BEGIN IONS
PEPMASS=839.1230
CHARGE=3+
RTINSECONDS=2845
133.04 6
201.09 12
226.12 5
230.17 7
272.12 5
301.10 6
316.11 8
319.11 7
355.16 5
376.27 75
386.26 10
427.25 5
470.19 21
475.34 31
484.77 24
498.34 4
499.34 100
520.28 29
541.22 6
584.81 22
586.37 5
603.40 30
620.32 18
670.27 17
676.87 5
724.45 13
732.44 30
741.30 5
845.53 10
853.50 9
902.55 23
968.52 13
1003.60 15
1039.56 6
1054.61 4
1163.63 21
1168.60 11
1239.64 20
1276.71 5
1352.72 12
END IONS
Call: (tmt)-GVIPQEDAEAIC(cam)TGLEQVK(tmt) [99%]
PTMs: a TMT 6/10/11-plex tag on the N-terminus, carbamidomethylation on C12 and a TMT 6/10/11-plex tag on K19
Chemical formula: C103[13C]8H185N25[15N]2O36S
Mass error: +2.6 ppm
Matched intensity: 82%
Protein: Argininosuccinate lyase (argH, A0ABX6NEH3)
Interpreted peaks:
133.04  Imm-C(cam)
201.09  internal AE
226.12  internal PQ
230.17  intact tag
272.12  internal AEA
301.10  internal C(cam)TG-H2O
316.11  internal EDA
319.11  internal C(cam)TG
355.16  internal PQE
376.27  y1
386.26  b2
470.19  internal PQED
475.34  y2
499.34  b3
541.22  internal PQEDA
586.37  y3-NH3
603.40  y3
670.27  internal PQEDAE
724.45  b5
732.44  y4
845.53  y5
853.50  b6
902.55  y6
968.52  b7
1003.60  y7
1039.56  b8
1163.63  y8
1168.60  b9
1239.64  b10
1276.71  y9
1352.72  b11

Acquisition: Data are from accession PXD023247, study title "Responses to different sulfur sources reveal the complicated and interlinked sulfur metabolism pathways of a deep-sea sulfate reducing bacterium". Origin (species): Oceanidesulfovibrio marinus. Recorded for this sample: run type: fraction series; strain: CS1; material: cells. The sample was digested using trypsin. Acquisition: HCD on Q Exactive Plus.